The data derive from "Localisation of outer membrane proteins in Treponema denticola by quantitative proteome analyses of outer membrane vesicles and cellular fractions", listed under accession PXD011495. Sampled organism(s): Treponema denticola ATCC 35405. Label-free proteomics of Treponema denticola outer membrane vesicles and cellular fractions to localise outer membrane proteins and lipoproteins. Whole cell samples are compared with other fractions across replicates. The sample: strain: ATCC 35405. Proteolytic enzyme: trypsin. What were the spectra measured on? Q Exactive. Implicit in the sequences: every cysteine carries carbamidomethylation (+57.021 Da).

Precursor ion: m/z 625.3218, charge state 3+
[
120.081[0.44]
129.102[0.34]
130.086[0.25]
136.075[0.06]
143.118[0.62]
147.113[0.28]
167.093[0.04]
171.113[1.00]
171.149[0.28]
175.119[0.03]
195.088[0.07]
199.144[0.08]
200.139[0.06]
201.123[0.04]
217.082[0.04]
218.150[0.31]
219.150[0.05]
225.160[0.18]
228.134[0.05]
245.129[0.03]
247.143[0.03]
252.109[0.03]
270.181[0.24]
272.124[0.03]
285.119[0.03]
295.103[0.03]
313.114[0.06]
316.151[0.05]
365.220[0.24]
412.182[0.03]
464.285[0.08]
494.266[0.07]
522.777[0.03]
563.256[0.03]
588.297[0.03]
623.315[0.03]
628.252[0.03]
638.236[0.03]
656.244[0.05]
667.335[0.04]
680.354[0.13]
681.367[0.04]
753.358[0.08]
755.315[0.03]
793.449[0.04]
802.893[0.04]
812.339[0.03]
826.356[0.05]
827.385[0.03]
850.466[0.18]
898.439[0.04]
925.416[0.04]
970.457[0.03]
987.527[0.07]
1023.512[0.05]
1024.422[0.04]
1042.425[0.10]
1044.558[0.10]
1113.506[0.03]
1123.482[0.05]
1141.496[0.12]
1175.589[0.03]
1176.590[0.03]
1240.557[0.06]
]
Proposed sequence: VAVVGDGTMGHGISEVFAK (99%)
Mods: none
Formula: C82H132N22O26S
Protein: L-gulonate 3-dehydrogenase (TDE_0610, Q73Q34)
Protein positions: 10-28
Taxon: Treponema denticola
Neutral mass: 1872.944 Da
Residues the ladder does not order: V1-A2, G5-D6, G7-T8, I13-E15
Annotated peaks: 120.081 -> imm(F) | 129.102 -> y1-H2O | 130.086 -> y1-NH3 | 143.118 -> a2 | 147.113 -> y1 | 167.093 -> internal GH-CO | 171.113 -> b2 | 171.149 -> internal VV-CO | 195.088 -> internal GH | 199.144 -> internal VV | 200.139 -> y2-H2O | 201.123 -> y2-NH3 | 217.082 -> internal SE | 218.150 -> y2 | 219.150 -> internal VF-CO | 247.143 -> internal VF | 252.109 -> internal GHG | 270.181 -> b3 | 272.124 -> internal VGD | 316.151 -> internal SEV | 365.220 -> y3 | 464.285 -> y4 | 494.266 -> y9 2+ | 522.777 -> y10 2+ | 588.297 -> y11 2+ | 667.335 -> y13 2+ | 753.358 -> y15 2+ | 793.449 -> y7 | 802.893 -> y16 2+ | 850.466 -> y8 | 987.527 -> y9 | 1044.558 -> y10 | 1175.589 -> y11 | 1176.590 -> b13-H2O